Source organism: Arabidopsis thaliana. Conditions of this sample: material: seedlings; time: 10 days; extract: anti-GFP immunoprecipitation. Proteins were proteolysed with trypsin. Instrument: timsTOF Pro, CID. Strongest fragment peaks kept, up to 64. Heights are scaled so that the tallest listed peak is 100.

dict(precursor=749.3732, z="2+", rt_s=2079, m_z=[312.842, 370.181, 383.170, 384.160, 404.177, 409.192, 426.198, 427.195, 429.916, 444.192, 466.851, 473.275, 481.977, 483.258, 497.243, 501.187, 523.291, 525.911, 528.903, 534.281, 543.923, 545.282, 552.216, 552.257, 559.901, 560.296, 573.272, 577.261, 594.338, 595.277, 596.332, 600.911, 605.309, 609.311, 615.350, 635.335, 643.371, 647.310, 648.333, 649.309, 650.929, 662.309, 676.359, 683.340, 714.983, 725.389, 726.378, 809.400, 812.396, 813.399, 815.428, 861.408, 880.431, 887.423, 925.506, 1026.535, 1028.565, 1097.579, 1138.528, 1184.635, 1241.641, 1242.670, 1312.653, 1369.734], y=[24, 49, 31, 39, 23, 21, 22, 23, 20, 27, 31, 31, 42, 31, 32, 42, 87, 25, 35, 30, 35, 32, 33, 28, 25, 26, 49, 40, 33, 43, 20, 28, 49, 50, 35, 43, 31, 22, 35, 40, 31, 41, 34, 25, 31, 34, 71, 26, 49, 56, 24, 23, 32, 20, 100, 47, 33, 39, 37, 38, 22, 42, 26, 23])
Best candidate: [+57.0215]-AGAGSATLSMAYAAAK
Chance of being right: 70%
Lower-ranked matches: none
Measured neutral mass: 1496.732 Da
Fragment annotation:
mz,ion
383.17,b(5)-H2O
523.29,y(5)
573.27,b(7)
594.34,y(6)
648.33,y(14)-NH3^2+
812.40,y(8)
1026.54,y(10)
1097.58,y(11)
1138.53,b(12)
1241.64,y(13)
1312.65,y(14)